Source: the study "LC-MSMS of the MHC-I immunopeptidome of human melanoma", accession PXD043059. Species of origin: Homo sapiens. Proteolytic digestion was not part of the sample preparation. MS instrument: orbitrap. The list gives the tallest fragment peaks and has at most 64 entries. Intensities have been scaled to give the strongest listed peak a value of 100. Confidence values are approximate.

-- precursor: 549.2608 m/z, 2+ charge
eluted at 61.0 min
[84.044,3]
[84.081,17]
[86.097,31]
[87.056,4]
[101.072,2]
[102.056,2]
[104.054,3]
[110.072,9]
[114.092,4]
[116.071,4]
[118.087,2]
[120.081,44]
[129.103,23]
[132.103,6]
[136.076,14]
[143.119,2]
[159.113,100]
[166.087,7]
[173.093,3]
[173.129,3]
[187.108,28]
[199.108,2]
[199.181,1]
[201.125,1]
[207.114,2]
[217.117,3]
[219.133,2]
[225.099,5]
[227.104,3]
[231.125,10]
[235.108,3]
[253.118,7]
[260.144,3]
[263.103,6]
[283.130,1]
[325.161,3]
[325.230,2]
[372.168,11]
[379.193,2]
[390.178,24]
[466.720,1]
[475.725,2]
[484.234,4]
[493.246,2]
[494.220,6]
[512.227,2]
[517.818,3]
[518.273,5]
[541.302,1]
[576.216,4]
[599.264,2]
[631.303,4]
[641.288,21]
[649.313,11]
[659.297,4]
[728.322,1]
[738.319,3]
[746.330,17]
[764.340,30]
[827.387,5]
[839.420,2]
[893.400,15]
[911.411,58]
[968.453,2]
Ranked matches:
1) SVFDMKHSF - very strong, 99%
Error: +5.4 ppm
Bond coverage: 7 of 8
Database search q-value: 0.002
Source protein: DDB1- and CUL4-associated factor 1 (DCAF1, Q9Y4B6)
Order not fixed by the main ion series: S1-V2
Peaks accounted for:
[84.044,3] <none>
[84.081,17] <Imm-K-NH3>
[86.097,31] <none>
[87.056,4] <none>
[101.072,2] <none>
[102.056,2] <none>
[104.054,3] <Imm-M>
[110.072,9] <Imm-H>
[114.092,4] <none>
[116.071,4] <none>
[118.087,2] <none>
[120.081,44] <Imm-F>
[129.103,23] <none>
[132.103,6] <none>
[136.076,14] <none>
[143.119,2] <none>
[159.113,100] <a2>
[166.087,7] <y1>
[173.093,3] <none>
[173.129,3] <none>
[187.108,28] <b2>
[199.108,2] <none>
[199.181,1] <none>
[201.125,1] <none>
[207.114,2] <none>
[217.117,3] <none>
[219.133,2] <none>
[225.099,5] <internal-HS>
[227.104,3] <none>
[231.125,10] <none>
[235.108,3] <y2-H2O>
[253.118,7] <y2>
[260.144,3] <internal-MK>
[263.103,6] <internal-FD>
[283.130,1] <none>
[325.161,3] <y5^2>
[325.230,2] <none>
[372.168,11] <y3-H2O>
[379.193,2] <none>
[390.178,24] <y3>
[466.720,1] <b8^2>
[475.725,2] <none>
[484.234,4] <internal-MKHS>
[493.246,2] <none>
[494.220,6] <none>
[512.227,2] <internal-DMKH>
[517.818,3] <none>
[518.273,5] <y4>
[541.302,1] <none>
[576.216,4] <none>
[599.264,2] <none>
[631.303,4] <y5-H2O>
[641.288,21] <none>
[649.313,11] <y5>
[659.297,4] <none>
[728.322,1] <none>
[738.319,3] <none>
[746.330,17] <y6-H2O>
[764.340,30] <y6>
[827.387,5] <b7-H2O>
[839.420,2] <none>
[893.400,15] <y7-H2O>
[911.411,58] <y7>
[968.453,2] <none>